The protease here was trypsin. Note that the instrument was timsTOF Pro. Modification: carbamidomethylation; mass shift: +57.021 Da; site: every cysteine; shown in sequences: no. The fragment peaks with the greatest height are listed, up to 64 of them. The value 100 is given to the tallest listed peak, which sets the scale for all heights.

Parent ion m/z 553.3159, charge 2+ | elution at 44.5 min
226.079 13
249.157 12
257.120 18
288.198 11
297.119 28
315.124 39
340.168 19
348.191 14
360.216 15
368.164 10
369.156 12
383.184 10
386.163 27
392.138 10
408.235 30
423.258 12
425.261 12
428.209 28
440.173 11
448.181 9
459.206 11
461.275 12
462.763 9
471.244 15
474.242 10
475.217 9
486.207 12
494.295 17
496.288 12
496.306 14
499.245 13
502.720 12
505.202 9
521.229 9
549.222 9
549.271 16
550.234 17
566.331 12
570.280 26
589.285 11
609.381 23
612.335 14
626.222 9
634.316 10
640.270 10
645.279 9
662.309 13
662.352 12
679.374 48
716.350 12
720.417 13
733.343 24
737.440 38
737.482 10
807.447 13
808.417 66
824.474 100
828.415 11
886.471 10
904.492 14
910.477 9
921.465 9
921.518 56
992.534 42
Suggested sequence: IAIENAAYIK, probability 0.99
Precursor mass error: -0.6 ppm
Backbone bonds with an ion: 5 of 9
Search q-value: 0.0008
Protein match: Vitellogenin-1-like (LOC116055247, A0A8D0DBR7)
Order not fixed by the main ion series: A2-I3, N5-A6, Y8-K10
Peaks accounted for:
mz,ion
348.191,int AYI
386.163,int ENAA
423.258,y3
428.209,int AIEN
494.295,y4
612.335,b6
662.352,y6-NH3
679.374,y6
808.417,y7
828.415,b8-H2O
992.534,y9